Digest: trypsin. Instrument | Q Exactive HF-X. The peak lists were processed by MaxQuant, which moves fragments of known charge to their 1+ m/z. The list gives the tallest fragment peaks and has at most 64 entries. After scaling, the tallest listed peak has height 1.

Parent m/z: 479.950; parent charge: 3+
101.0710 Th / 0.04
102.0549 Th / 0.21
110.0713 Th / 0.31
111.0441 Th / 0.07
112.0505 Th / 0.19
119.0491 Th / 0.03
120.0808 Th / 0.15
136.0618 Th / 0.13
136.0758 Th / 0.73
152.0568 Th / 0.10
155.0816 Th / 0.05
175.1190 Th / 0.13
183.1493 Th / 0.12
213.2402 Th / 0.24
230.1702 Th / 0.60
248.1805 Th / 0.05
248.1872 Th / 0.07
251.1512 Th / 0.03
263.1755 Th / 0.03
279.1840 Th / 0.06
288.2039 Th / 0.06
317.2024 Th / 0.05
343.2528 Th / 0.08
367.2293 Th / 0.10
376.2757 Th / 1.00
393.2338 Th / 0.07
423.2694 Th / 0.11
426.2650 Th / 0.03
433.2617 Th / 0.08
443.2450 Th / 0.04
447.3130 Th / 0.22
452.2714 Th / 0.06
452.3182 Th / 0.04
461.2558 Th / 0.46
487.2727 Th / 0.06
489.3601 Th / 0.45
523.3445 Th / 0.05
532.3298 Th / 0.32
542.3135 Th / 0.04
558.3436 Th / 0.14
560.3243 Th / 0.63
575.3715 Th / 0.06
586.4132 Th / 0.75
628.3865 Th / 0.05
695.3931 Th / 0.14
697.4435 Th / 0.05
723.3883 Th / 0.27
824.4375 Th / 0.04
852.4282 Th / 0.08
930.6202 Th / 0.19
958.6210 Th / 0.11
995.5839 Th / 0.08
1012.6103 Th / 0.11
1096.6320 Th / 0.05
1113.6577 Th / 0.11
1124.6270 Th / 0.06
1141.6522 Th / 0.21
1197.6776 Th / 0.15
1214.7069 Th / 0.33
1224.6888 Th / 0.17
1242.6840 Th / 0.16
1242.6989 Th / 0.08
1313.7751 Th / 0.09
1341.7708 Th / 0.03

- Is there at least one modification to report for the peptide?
  Yes. What should be reported: a TMT 6/10/11-plex tag on the N-terminus and a TMT 6/10/11-plex tag on K9.

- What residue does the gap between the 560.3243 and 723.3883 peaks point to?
  Observed 163.0640, residue mass 163.0633, matched to tyrosine (Y).

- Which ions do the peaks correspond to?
  376.2757: y1, 489.3601: y2, 586.4132: y3, 317.2024: b1, 461.2558: b3, 560.3243: b4, 723.3883: b5, 852.4282: b6, 697.4435: y4-H2O, 443.2450: b3-H2O, 542.3135: b4-H2O, 433.2617: a3, 532.3298: a4, 695.3931: a5, 824.4375: a6, 102.0549: E immonium, 136.0758: Y immonium, 230.1702: intact tag

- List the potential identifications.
  (tmt)-SGSVYEPLK(tmt)
Certainty: 0.99

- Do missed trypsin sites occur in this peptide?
  None.

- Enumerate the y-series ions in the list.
  y1, y2 and y3.